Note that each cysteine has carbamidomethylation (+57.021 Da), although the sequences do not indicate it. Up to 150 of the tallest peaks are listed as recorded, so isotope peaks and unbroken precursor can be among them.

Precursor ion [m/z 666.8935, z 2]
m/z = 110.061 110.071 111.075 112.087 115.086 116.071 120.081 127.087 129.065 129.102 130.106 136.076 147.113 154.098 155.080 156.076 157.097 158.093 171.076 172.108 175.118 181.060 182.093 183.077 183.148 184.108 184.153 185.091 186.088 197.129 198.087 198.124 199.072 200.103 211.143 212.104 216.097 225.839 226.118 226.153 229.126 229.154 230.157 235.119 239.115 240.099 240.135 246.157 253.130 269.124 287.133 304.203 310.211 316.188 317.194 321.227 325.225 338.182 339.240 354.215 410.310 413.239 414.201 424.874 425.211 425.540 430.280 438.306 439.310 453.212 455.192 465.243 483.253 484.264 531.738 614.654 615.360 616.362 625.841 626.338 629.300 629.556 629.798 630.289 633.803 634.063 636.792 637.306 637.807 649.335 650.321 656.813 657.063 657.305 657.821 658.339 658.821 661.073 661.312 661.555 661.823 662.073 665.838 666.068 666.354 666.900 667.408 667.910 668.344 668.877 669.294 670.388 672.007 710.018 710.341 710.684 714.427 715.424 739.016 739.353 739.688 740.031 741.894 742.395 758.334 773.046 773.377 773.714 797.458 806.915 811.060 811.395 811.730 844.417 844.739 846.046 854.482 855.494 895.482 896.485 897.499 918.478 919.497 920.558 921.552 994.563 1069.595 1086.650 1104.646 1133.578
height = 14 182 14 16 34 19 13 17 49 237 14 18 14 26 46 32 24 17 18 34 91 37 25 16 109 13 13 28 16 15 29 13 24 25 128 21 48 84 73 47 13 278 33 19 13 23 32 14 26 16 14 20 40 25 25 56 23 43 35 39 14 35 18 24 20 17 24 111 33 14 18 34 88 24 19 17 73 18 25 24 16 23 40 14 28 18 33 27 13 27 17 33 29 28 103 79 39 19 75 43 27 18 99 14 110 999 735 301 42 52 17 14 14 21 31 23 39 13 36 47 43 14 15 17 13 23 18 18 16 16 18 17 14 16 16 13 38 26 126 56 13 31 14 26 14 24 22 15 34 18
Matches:
1. KPIVPQKEPSPL (almost certain)
PTMs: none; Molecular formula: C62H105N15O17; Error: -6.6 ppm; Matched intensity: 29%; Backbone bonds with an ion: 7 of 11; Organism: Homo sapiens; Observed mass: 1331.772 Da; Termini: one end was not made by the enzyme
Fragment annotation: 211.143 y2-H2O+; 226.153 b2+; 229.154 y2+; 230.157 y2+ isotope; 316.188 y3+; 321.227 b3-H2O+; 339.240 b3+; 410.310 a4+; 413.239 y4+; 438.306 b4+; 439.310 b4+ isotope; 666.900 p++; 670.388 y6+; 895.482 y8+; 896.485 y8+ isotope; 920.558 b8+; 994.563 y9+; 1086.650 b10-H2O+; 1104.646 b10+

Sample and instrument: The sample is from Homo sapiens. Structural study of the recombinant 13-subunit human PBAF chromatin remodeling complex bound to an in vitro acetylated nucleosome in the ADP-BeF3 state. Cross-linking mass spectrometry of the PBAF-nucleosome complex supported cryo-EM model building; the three runs are repeat injections of one cross-linked sample. Sample details: strain: Expi293F; material: purified recombinant PBAF complex bound to acetylated nucleosome; treatment: DSS cross-linking with ADP-BeF3. The proteins underwent trypsin digestion. The mass spectrometer used was Q Exactive, with HCD as the fragmentation method.